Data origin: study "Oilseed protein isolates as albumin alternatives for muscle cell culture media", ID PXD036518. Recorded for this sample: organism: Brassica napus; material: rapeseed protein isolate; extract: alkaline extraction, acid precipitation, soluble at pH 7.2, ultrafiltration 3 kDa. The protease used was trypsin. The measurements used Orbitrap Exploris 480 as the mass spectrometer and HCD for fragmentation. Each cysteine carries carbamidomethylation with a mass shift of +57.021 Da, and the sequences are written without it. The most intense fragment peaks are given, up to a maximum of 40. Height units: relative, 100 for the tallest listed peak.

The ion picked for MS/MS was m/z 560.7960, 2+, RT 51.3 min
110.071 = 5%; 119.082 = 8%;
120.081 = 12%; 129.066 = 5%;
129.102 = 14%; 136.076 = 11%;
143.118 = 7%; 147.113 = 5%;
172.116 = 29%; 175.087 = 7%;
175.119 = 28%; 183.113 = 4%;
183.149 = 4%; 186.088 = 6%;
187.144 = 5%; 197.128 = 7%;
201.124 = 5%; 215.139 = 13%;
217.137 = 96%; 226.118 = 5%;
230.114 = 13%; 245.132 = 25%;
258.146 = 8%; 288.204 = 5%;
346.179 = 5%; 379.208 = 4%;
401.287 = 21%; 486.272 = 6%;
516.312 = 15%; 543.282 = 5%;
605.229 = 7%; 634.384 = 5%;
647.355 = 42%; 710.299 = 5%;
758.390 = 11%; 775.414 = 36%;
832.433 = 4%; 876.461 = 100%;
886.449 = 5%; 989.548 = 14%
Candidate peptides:
#1 MLTQMDLLR: secure, 99%
Formula: C47H85N13O14S2
Theoretical neutral mass: 1119.5780 Da
Explained intensity: 73%
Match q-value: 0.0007
Observed mass: 1119.577 Da
Marked peaks:
ion	m/z
y7	876.46
a2	217.14
y5	647.36
y6	775.41
y1	175.12
b2	245.13
y3	401.29
y4	516.31
y8	989.55
internal TQ	230.11
internal LT	215.14
y6-NH3	758.39
internal LT-H2O	197.13
y8-H2O²⁺	486.27
y2	288.20
b3	346.18
internal LT-CO	187.14
y6-H2O²⁺	379.21